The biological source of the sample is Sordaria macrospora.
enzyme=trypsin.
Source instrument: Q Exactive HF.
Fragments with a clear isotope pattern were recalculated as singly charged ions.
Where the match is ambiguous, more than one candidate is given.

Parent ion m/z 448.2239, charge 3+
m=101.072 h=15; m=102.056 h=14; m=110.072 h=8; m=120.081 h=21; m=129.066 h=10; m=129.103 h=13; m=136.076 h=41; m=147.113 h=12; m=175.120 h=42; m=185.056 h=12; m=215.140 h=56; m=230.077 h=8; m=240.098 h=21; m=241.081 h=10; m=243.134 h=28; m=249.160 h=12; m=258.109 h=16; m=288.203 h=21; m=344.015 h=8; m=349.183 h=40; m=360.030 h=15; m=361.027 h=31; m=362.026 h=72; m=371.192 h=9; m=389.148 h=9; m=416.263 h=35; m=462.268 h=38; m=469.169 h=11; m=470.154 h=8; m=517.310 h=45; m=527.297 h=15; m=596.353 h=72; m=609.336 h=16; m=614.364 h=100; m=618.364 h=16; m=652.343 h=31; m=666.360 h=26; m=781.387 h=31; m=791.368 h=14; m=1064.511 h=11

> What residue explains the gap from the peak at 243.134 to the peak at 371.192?
The observed gap, 128.058, agrees with the residue mass of glutamine (Q), 128.059.

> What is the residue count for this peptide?
11 residues long.

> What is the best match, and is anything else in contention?
LEQENDPTQLR
Confidence: high, 99%

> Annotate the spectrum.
[(614.36, "y5"), (596.35, "y5-H2O"), (215.14, "a2"), (517.31, "y4"), (175.12, "y1"), (416.26, "y3"), (243.13, "b2"), (288.20, "y2"), (240.10, "internal EQ-H2O"), (258.11, "internal EQ"), (101.07, "Q immonium"), (102.06, "E immonium"), (371.19, "b3"), (230.08, "internal ND")]

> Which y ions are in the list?
y1, y2, y3, y4 and y5.